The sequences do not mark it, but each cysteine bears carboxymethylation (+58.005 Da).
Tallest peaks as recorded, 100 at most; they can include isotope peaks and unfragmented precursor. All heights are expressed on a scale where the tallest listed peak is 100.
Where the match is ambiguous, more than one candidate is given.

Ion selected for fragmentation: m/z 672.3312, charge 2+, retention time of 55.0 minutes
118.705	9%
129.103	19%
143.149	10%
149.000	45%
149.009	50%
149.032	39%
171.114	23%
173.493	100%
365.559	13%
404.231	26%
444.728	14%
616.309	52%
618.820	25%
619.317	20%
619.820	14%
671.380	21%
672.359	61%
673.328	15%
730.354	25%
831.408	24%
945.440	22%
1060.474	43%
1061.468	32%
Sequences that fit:
1. VAIDNTNPDAASR [99%]
Elemental formula: C54H90N18O22
Monoisotopic mass: 1342.6477 Da
Bonds covered: 7 of 12
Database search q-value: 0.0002
From protein: Bifunctional polynucleotide phosphatase/kinase (PNKP, Q96T60)
Observed mass: 1342.648 Da
Assignments:
y(6) 616.309
y(10) 1060.474
y(10) iso1 1061.468
y(4) 404.231
y(7) 730.354
y(8) 831.408
b(2) 171.114
y(9) 945.440

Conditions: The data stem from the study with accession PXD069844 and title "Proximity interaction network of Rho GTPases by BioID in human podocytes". The sample is from Homo sapiens. Sample details: material: immortalized podocytes, streptavidin pulldown; treatment: BioID bait Rac1; genotype: wild type. Proteolysis: trypsin. Instrument: Orbitrap Fusion.